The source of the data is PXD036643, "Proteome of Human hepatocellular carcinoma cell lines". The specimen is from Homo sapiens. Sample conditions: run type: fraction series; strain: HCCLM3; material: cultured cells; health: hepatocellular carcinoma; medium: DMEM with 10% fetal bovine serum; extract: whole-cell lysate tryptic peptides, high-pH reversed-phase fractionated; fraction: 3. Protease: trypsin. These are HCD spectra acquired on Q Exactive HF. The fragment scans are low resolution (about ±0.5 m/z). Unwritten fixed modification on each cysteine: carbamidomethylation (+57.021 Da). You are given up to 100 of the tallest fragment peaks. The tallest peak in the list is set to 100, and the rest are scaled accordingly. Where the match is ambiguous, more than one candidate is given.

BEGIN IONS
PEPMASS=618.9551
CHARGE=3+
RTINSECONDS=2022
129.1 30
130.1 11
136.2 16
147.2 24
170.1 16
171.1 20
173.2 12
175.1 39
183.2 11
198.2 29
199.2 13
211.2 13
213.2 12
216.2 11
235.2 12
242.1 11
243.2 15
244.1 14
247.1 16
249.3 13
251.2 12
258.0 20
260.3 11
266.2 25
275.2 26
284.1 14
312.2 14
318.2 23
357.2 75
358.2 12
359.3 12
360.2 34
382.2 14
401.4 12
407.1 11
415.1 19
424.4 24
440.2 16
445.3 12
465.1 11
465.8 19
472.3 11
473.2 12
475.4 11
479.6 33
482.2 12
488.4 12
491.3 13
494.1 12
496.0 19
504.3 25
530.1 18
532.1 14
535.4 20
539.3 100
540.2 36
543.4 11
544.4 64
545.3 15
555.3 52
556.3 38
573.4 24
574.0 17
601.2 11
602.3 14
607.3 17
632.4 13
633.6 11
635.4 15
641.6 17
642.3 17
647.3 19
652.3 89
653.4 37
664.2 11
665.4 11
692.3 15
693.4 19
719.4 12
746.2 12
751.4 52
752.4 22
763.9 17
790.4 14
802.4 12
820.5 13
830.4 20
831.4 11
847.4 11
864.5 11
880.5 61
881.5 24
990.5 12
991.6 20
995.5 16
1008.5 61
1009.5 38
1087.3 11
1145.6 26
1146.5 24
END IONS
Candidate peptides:
* QSIEDHHQEVIGFCR (99%)
Formula: C78H119N25O26S
Mass error: -2.4 ppm
Share of listed intensity explained: 38%
Protein's organism: Homo sapiens
Termini: one end was not made by the enzyme
Matched peaks:
y1: 175.1
b2: 216.2
b3-NH3: 312.2
y2-NH3: 318.2
b7^2: 424.4
b4-H2O: 440.2
y3: 482.2
b8^2: 488.4
y4: 539.3
y4 13C: 540.2
y9^2 or b5: 573.4
b10^2: 602.3
y5: 652.3
y5 13C: 653.4
b6-H2O: 692.3
y6: 751.4
y6 13C: 752.4
y12^2: 763.9
y13^2: 820.5
b7: 847.4
y7: 880.5
y7 13C: 881.5
y8: 1008.5
y8 13C: 1009.5
y9: 1145.6
y9 13C: 1146.5